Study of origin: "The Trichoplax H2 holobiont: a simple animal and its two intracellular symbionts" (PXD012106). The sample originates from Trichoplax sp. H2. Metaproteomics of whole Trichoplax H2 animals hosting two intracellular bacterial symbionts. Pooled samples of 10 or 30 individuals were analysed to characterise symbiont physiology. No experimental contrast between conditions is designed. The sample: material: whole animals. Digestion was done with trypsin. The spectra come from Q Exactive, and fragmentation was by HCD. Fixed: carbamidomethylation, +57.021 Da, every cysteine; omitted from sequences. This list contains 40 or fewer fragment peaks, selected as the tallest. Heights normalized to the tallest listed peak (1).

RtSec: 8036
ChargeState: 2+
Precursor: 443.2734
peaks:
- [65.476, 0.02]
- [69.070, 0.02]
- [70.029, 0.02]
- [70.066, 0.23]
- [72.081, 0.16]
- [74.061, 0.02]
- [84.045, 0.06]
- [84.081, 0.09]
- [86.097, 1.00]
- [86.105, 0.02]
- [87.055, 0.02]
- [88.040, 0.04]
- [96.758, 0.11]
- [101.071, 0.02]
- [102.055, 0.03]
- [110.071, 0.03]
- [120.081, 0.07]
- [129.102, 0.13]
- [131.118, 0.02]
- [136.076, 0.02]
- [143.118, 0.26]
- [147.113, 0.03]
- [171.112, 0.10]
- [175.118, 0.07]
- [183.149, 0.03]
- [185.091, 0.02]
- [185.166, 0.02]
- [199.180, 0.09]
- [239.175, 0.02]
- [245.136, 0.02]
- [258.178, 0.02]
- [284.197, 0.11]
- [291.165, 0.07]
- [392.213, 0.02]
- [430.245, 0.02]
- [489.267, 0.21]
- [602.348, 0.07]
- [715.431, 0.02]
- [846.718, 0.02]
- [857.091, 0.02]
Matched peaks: 70.066 immonium P, 74.061 immonium T, 84.081 immonium K-NH3, 86.097 immonium L/I, 129.102 y1-H2O, 143.118 a2, 147.113 y1, 171.112 b2, 245.136 y5^2, 284.197 b3, 291.165 y3, 392.213 y4, 489.267 y5, 602.348 y6, 715.431 y7
Top candidate: GLILPTSGK, probability 99%
Calculated mass: 884.5331 Da; Share of listed intensity explained: 71%; Backbone bonds with an ion: 6 of 8; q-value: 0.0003; Precursor neutral mass: 884.532 Da; Residues the ladder does not order: G1-L2, S7-G8